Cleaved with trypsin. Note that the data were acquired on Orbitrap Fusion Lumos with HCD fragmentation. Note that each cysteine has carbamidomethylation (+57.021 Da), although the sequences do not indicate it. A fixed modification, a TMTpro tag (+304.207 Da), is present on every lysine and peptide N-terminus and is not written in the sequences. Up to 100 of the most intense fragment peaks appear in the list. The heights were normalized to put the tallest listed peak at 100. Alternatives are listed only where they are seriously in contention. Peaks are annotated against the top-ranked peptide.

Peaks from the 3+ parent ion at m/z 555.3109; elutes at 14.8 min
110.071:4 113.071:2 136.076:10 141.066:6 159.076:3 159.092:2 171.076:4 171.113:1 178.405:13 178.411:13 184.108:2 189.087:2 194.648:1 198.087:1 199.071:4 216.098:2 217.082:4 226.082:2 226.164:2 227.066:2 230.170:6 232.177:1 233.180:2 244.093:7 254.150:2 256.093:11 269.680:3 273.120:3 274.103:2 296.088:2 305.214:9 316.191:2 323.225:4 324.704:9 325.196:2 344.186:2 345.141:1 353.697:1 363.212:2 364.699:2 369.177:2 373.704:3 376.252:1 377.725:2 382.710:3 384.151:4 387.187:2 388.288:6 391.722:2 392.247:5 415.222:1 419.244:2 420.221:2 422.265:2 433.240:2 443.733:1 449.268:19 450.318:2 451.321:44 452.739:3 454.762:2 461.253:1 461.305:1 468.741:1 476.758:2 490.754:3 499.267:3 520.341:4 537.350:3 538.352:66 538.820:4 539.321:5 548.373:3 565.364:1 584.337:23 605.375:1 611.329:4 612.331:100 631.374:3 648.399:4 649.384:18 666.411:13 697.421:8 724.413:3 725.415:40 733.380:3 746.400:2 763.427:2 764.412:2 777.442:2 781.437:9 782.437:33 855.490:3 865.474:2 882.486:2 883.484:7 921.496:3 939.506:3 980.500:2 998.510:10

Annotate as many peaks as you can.
451.321 = y1 +K | 226.164 = y1^2 | 538.352 = y2 +S | 269.680 = y2^2 | 666.411 = y3 +Q | 781.437 = y4 +D | 882.486 = y5 +T | 939.506 = y6 +G | 392.247 = b1 +S | 449.268 = b2 +G | 612.331 = b3 +Y | 725.415 = b4 +L | 782.437 = b5 +G | 883.484 = b6 +T | 998.510 = b7 +D | 520.341 = y2-18 | 648.399 = y3-18 | 649.384 = y3-17 | 324.704 = y3-18^2 | 325.196 = y3-17^2 | 763.427 = y4-18 | 382.710 = y4-17^2 | 921.496 = y6-18 | 461.253 = y6-18^2 | 865.474 = b6-18 | 980.500 = b7-18 | 584.337 = a3 | 697.421 = a4 | 855.490 = a6 | 141.066 = internal-GT-18 | 159.076 = internal-GT | 171.113 = internal-LG | 189.087 = internal-TD-28 | 198.087 = internal-QS-18 | 199.071 = internal-TD-18 | 216.098 = internal-QS | 217.082 = internal-TD | 244.093 = internal-DQ | 256.093 = internal-GTD-18 | 274.103 = internal-GTD | 345.141 = internal-TDQ | 387.187 = internal-LGTD | 136.076 = Y immonium | 305.214 = cleaved tag

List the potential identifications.
SGYLGTDQSK
Match confidence: secure, 99%
Next best: nothing close

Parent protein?
S-formylglutathione hydrolase (ESD, P10768), residues 189 to 198.